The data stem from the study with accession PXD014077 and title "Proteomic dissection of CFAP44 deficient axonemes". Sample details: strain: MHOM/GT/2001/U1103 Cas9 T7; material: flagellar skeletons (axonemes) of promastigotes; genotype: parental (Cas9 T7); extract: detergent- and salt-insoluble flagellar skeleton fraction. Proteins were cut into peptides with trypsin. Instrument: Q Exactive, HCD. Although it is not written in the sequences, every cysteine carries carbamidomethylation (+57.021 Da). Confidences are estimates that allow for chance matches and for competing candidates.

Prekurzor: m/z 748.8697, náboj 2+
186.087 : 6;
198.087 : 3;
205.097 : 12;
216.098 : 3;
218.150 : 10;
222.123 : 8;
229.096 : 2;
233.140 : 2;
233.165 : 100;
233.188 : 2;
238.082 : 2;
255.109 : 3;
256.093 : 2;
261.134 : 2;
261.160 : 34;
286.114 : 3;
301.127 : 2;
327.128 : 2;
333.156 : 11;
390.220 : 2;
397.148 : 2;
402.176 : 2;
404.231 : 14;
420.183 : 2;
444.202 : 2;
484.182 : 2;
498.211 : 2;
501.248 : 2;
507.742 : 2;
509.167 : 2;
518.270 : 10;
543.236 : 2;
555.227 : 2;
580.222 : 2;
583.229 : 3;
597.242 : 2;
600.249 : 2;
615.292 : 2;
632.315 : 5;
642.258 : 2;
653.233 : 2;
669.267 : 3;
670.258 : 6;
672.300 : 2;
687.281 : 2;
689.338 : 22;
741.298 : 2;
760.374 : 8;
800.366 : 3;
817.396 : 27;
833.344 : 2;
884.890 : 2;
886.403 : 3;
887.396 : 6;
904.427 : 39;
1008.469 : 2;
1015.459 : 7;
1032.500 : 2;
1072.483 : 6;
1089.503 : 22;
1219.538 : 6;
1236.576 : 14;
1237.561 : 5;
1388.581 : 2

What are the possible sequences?
FIFGQSGAGNNWAK
Match probability: 0.99

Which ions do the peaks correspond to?
| m/z | ion |
|---|---|
| 218.150 | y2 |
| 404.231 | y3 |
| 518.270 | y4 |
| 632.315 | y5 |
| 689.338 | y6 |
| 760.374 | y7 |
| 817.396 | y8 |
| 904.427 | y9 |
| 1089.503 | y11 |
| 1236.576 | y12 |
| 261.160 | b2 |
| 501.248 | y4-NH3 |
| 615.292 | y5-NH3 |
| 800.366 | y8-NH3 |
| 887.396 | y9-NH3 |
| 444.202 | y9-NH3++ |
| 1015.459 | y10-NH3 |
| 507.742 | y10-H2O++ |
| 1072.483 | y11-NH3 |
| 1219.538 | y12-NH3 |
| 390.220 | b3-H2O |
| 233.165 | a2 |
| 186.087 | int GQ |
| 198.087 | int QS-H2O |
| 205.097 | int FG |
| 216.098 | int QS |
| 286.114 | int GNN |
| 301.127 | int NW |
| 333.156 | int FGQ |

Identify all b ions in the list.
b2.

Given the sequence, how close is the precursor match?
From the calculated m/z, 748.8677, an error of +2.7 ppm follows.